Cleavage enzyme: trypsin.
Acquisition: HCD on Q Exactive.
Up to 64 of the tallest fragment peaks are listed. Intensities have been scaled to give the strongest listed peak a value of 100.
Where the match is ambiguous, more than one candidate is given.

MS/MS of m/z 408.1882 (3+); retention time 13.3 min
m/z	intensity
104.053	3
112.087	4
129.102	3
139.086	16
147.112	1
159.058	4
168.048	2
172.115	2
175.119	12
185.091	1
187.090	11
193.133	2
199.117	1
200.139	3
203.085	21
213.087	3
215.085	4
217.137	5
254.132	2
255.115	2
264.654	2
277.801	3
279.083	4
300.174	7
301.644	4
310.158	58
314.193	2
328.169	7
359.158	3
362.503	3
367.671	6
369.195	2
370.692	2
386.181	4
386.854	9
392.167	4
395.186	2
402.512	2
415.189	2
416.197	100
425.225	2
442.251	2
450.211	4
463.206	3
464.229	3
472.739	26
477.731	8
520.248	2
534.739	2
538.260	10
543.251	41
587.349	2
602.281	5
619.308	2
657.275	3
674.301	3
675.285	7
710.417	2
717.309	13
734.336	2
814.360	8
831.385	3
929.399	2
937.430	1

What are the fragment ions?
[(104.053, "M immonium"), (112.087, "R-NH3 immonium"), (175.119, "y1"), (185.091, "PD-CO internal"), (213.087, "PD internal"), (215.085, "b2-CH4SO"), (277.801, "y6+++"), (279.083, "b2"), (301.644, "y4-NH3++"), (310.158, "y4++"), (314.193, "y2-NH3"), (328.169, "b3-CH4SO"), (359.158, "y5-NH3++"), (367.671, "y5++"), (386.854, "p-CH4SO+++"), (392.167, "b3"), (402.512, "p-NH3+++"), (416.197, "y6++"), (425.225, "b4-CH4SO"), (442.251, "y3-NH3"), (464.229, "y7-NH3++"), (472.739, "y7++"), (538.260, "y8++"), (602.281, "y4-NH3"), (619.308, "y4"), (657.275, "PDC[+57.0215]QR internal"), (717.309, "y5-NH3"), (734.336, "y5"), (814.360, "y6-NH3"), (831.385, "y6")]

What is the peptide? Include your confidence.
M[+15.9949]MIPDC[+57.0215]QRR (confidence 95%)